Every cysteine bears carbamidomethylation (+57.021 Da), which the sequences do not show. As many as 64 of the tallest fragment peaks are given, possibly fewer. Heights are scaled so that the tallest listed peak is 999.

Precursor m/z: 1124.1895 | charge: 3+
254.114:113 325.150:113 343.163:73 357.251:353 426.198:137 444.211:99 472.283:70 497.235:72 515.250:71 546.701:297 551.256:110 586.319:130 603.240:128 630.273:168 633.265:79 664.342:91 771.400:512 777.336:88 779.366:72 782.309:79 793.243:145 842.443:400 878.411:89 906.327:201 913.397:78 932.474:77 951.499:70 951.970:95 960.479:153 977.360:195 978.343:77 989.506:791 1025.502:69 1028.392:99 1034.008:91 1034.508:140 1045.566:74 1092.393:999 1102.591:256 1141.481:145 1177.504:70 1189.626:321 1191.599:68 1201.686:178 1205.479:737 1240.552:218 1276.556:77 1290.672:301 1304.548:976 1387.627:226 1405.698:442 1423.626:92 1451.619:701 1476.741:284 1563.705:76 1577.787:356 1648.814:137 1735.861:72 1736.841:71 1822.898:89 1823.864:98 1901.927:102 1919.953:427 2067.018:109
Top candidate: M[Oxidation]YHDDDLADLVFPSSATADTSIFAGQNDPLK [secure]
Modified residues: oxidation on M1; Formula: C147H220N36O53S; Monoisotopic mass: 3369.5347 Da; Bond coverage: 22 of 30; Protein: Microtubule-associated protein 4 (MAP4, P27816); Precursor neutral mass: 3369.547 Da
Peak identities:
343.163 → int PSSA
357.251 → y3+
444.211 → int PSSAT
472.283 → y4+
515.250 → int PSSATA
546.701 → b9++
586.319 → y5+
603.240 → b10++
771.400 → y7+
793.243 → b6+
842.443 → y8+
906.327 → b7+
951.970 → y19-NH3++
960.479 → y19++
977.360 → b8+
989.506 → y9+
1025.502 → y20-NH3++
1028.392 → b9-CH4SO+
1034.008 → y20++
1034.508 → y20++ isotope
1092.393 → b9+
1102.591 → y10+
1141.481 → b10-CH4SO+
1189.626 → y11+
1205.479 → b10+
1240.552 → b11-CH4SO+
1276.556 → a11+
1290.672 → y12+
1304.548 → b11+
1387.627 → b12-CH4SO+
1405.698 → y13+
1423.626 → a12+
1451.619 → b12+
1476.741 → y14+
1577.787 → y15+
1648.814 → y16+
1735.861 → y17+
1822.898 → y18+
1901.927 → y19-H2O+
1919.953 → y19+
2067.018 → y20+

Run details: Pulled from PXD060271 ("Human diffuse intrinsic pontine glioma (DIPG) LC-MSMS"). Taxon: Homo sapiens. Recorded for this sample: material: cells; extract: anti-Flag immunoprecipitation. Enzymatic digestion was performed using trypsin. MS2 spectra: HCD, acquired on Q Exactive HF.